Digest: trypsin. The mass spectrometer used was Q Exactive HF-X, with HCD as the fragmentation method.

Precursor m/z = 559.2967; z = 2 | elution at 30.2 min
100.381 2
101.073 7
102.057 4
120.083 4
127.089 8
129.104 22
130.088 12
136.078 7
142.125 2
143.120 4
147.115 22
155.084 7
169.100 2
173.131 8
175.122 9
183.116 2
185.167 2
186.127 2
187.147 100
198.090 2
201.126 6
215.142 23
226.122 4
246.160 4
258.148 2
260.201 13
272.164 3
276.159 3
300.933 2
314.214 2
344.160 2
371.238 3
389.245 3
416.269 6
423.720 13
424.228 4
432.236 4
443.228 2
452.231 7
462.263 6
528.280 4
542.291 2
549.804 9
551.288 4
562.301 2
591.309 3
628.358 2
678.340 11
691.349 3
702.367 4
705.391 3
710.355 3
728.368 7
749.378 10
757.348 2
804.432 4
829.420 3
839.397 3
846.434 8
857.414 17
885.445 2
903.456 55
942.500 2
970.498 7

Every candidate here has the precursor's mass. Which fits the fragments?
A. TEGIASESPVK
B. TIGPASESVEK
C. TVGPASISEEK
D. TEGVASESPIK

Candidate B. Series b and y, matched ions: 1 for A, 12 for B, 4 for C and 2 for D.

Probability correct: 99%
Marked peaks:
- 102.057: immonium E
- 127.089: internal GP-CO
- 129.104: y(1)-H2O
- 130.088: y(1)-NH3
- 147.115: y(1)
- 155.084: internal GP
- 169.100: internal PA
- 187.147: a(2)
- 215.142: b(2)
- 226.122: internal GPA
- 258.148: y(2)-H2O
- 272.164: b(3)
- 276.159: y(2)
- 423.720: y(8) 2+
- 443.228: y(9)-H2O 2+
- 452.231: y(9) 2+
- 462.263: y(4)
- 591.309: y(5)
- 678.340: y(6)
- 749.378: y(7)
- 846.434: y(8)
- 885.445: y(9)-H2O
- 903.456: y(9)